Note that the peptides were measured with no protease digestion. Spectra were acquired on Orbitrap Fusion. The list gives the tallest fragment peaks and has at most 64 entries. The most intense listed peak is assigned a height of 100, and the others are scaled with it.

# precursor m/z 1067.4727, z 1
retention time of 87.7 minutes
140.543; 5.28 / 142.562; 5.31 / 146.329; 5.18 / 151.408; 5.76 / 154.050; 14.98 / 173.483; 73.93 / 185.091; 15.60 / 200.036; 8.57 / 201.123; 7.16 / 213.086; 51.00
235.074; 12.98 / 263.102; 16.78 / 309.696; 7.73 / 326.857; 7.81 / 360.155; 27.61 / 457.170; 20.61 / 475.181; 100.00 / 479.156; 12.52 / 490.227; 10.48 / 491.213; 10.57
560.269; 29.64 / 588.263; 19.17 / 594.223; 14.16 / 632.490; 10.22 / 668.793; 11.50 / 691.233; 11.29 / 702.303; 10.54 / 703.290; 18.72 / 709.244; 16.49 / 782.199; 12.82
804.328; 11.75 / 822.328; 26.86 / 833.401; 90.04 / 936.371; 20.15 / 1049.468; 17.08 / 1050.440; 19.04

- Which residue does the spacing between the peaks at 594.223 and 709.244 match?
  Gap 115.021: aspartate (D), residue mass 115.027.

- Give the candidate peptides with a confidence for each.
  * SM[Oxidation]PDFDLNL (confidence 0.99)

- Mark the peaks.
  833.401: y7
235.074: b2 +SM[Oxidation]
594.223: b5 +PDF
709.244: b6 +D
822.328: b7 +L
936.371: b8 +N
691.233: b6-H2O
804.328: b7-H2O
1049.468: parent-H2O
1050.440: parent-NH3
360.155: int. PDF
475.181: int. PDFD
490.227: int. FDLN
491.213: int. DFDL
588.263: int. PDFDL
702.303: int. PDFDLN

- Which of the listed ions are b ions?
  b2, b5, b6, b7 and b8.

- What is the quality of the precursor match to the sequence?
  theoretical_mz=1067.4714; error=+1.2 ppm.

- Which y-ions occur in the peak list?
  y7.